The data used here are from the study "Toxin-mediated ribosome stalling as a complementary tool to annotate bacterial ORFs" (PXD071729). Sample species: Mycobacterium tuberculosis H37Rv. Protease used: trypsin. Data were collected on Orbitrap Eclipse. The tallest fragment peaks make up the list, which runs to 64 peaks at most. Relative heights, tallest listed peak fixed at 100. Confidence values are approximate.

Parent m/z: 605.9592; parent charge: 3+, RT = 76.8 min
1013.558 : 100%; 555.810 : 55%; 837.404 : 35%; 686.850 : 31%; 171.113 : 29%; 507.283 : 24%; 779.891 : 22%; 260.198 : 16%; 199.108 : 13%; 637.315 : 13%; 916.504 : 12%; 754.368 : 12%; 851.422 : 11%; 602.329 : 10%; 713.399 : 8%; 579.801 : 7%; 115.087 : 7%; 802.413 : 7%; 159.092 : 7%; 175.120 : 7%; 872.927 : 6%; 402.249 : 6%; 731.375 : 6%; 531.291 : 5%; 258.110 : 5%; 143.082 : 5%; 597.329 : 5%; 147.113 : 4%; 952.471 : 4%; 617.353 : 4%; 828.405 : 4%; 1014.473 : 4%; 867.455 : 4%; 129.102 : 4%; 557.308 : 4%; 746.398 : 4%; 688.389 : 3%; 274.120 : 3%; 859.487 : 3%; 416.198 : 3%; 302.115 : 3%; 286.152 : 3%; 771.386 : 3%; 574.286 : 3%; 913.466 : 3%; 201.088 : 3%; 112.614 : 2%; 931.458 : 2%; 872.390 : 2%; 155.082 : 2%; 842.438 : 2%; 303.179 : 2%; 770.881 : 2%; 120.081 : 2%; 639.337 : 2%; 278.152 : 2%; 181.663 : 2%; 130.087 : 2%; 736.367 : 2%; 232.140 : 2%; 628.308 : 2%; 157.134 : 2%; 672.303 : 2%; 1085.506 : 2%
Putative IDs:
1. AADWVDRAEAEAEVQR (high)
Elemental formula: C76H118N24O28
Calculated mass: 1814.8547 Da
Precursor error: +0.6 ppm
Share of listed intensity explained: 36%
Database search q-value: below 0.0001
Protein's organism: Mycobacterium tuberculosis
Order taken from the database: R7-A8
Peak labels:
  837.404 y14^2+
  686.850 y12^2+
  779.891 y13^2+
  637.315 y11^2+
  602.329 y5
  579.801 y10^2+
  115.087 a2
  802.413 y7
  159.092 immonium W
  175.120 y1
  872.927 y15^2+
  402.249 y3
  731.375 y6
  531.291 y4
  258.110 b3
  143.082 b2
  828.405 y14-18^2+
  1014.473 b9
  286.152 y2-17
  771.386 y13-17^2+
  931.458 y8
  303.179 y2
  770.881 y13-18^2+
  628.308 y11-18^2+
  1085.506 b10
Apparently also in the isolation window: TPPGLEIEDIK, 2+, precursor 606.33. Ions: y1 147.113, b2 199.108, y2 260.198, y5 617.353, y6 746.398, y7 859.487, y8 916.504, b9 952.471, y9 1013.558